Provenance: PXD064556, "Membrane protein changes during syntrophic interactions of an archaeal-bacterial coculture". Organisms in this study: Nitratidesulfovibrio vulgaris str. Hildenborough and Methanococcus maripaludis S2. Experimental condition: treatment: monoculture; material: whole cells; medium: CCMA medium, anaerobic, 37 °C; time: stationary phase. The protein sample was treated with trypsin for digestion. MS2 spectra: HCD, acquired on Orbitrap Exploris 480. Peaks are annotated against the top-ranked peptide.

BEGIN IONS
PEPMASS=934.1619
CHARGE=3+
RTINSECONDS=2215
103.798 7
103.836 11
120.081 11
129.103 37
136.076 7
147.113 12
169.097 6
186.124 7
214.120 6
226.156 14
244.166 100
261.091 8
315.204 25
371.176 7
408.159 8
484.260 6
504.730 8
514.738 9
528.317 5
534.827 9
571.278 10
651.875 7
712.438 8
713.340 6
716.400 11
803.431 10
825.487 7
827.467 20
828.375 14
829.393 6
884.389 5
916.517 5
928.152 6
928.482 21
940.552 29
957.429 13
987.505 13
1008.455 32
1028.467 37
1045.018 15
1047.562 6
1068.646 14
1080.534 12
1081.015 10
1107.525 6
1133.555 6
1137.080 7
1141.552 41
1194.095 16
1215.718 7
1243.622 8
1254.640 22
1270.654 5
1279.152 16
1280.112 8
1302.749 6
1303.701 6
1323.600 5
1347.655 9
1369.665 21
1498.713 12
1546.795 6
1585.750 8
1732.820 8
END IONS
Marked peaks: 147.113 -> y1 +K | 244.166 -> y2 +P | 315.204 -> y3 +A | 528.317 -> y5 +NV | 712.438 -> y7 +AL | 827.467 -> y8 +D | 940.552 -> y9 +I | 1068.646 -> y10 +K | 534.827 -> y10(2+) | 1215.718 -> y11 +F | 1302.749 -> y12 +S | 651.875 -> y12(2+) | 716.400 -> y13(2+) +E | 214.120 -> b2 +NV | 957.429 -> b8 | 1028.467 -> b9 +A | 514.738 -> b9(2+) | 1141.552 -> b10 +L | 571.278 -> b10(2+) | 1254.640 -> b11 +L | 1369.665 -> b12 +D | 1498.713 -> b13 +E | 1585.750 -> b14 +S | 1732.820 -> b15 +F | 987.505 -> b17(2+) +KI | 1045.018 -> b18(2+) +D | 1080.534 -> b19(2+) +A | 1137.080 -> b20(2+) +L | 1194.095 -> b21(2+) +N | 1243.622 -> b22(2+) +V | 1279.152 -> b23(2+) +A | 129.103 -> y1-18 | 226.156 -> y2-18 | 186.124 -> a2 | 928.152 -> parent-18(3+) | 928.482 -> parent-17(3+) | 120.081 -> Imm-F
Peptide matches:
1. NVLRDDDEALLDESFKIDALNVAPK - 0.45
2. NVLRDDDEAILDESFKIDALNVAPK - 0.45
Mass alone cannot separate the I and L versions.
Neutral mass: 2799.464 Da
Likely also present: APMAIMESEKIIYSEVPEDEEVYK, charge 3, m/z 934.12; its peaks: 169.097 -> b2 | 371.176 -> b4 | 484.260 -> b5 | 1008.455 -> y8 | 1107.525 -> y9 | 1323.600 -> y11